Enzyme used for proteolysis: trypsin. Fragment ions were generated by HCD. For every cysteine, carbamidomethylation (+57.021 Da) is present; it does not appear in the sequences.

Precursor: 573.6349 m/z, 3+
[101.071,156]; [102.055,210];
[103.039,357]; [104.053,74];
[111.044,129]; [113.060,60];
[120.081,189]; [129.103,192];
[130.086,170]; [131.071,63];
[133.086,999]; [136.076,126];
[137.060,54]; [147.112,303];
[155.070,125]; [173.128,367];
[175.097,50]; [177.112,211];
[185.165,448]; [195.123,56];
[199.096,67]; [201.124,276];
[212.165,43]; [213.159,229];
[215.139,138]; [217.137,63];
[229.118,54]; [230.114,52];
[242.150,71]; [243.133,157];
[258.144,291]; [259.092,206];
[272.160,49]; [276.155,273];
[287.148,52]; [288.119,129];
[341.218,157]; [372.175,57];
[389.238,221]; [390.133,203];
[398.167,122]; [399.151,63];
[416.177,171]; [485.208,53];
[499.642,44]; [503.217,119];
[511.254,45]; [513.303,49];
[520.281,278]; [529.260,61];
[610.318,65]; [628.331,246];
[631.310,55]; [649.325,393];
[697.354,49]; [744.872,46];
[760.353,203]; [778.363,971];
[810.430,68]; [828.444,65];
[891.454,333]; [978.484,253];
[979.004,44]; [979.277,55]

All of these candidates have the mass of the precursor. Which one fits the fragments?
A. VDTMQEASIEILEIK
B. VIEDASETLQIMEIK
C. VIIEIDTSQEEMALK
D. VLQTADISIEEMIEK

The answer is D. b and y ions matched: 3 for A, 5 for B, 2 for C and 14 for D.

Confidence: very high, 99%
Ion assignments: 147.11 -> y1 +K; 276.16 -> y2 +E; 389.24 -> y3 +I; 195.12 -> y3++; 520.28 -> y4 +M; 649.33 -> y5 +E; 778.36 -> y6 +E; 891.45 -> y7 +I; 978.48 -> y8 +S; 213.16 -> b2 +VL; 341.22 -> b3 +Q; 513.30 -> b5 +TA; 628.33 -> b6 +D; 828.44 -> b8 +IS; 129.10 -> y1-H2O; 130.09 -> y1-NH3; 258.14 -> y2-H2O; 631.31 -> y5-H2O; 760.35 -> y6-H2O; 744.87 -> y13-H2O++; 610.32 -> b6-H2O; 810.43 -> b8-H2O; 185.17 -> a2; 173.13 -> int. IS-CO; 201.12 -> int. IS; 215.14 -> int. IE-CO; 229.12 -> int. DI; 230.11 -> int. QT; 242.15 -> int. LQ; 243.13 -> int. IE; 259.09 -> int. EE; 288.12 -> int. TAD; 372.18 -> int. IEE; 390.13 -> int. EEM; 416.18 -> int. QTAD; 503.22 -> int. IEEM; 101.07 -> imm(Q); 102.06 -> imm(E); 104.05 -> imm(M)